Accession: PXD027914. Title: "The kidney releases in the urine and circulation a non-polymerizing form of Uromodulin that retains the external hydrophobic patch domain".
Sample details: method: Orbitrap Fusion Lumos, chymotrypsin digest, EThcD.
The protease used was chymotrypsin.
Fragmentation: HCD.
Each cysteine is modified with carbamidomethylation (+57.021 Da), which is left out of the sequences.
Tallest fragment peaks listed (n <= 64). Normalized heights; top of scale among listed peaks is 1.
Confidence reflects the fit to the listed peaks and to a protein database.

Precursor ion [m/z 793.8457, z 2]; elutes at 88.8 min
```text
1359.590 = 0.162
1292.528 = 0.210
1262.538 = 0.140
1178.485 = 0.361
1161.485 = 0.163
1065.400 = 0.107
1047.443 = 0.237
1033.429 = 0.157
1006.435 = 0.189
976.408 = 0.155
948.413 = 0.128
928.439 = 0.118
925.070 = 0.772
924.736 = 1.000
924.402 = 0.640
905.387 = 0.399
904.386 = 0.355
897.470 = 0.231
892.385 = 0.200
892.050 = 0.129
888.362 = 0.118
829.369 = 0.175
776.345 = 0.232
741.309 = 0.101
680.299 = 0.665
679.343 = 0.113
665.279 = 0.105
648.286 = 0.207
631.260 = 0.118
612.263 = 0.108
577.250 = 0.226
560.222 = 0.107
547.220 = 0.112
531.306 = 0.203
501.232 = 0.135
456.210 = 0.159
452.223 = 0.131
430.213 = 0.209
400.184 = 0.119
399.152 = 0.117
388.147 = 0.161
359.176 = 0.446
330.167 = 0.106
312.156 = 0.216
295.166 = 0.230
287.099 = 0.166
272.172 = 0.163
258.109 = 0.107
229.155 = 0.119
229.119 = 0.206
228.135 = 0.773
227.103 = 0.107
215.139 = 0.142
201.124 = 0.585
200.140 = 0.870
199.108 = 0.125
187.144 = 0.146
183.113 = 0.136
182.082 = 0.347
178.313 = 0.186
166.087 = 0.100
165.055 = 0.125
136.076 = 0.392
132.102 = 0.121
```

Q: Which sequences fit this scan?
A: NLMAM[Oxidation]AQETGDNLY
Match probability: 0.99

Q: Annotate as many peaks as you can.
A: y1 at 182.08 | y2 at 295.17 | b2 at 228.14 | b3 at 359.18 | b4 at 430.21 | b5 at 577.25 | b6 at 648.29 | b7 at 776.35 | b8 at 905.39 | b9 at 1006.44 | b11 at 1178.49 | b12 at 1292.53 | y6-NH3 at 665.28 | b5-NH3 at 560.22 | b6-NH3 at 631.26 | b8-NH3 at 888.36 | a2 at 200.14 | int GDN at 287.10 | int TGDN at 388.15 | int GDNL at 400.18 | imm Y at 136.08

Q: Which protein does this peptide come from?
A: Complement C4-A (C4A, P0C0L4), residues 1216 to 1229 (other genes whose proteins hold it: 1).

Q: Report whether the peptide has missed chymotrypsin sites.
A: Missed cleavages: 2; C-terminal to L2 and L13.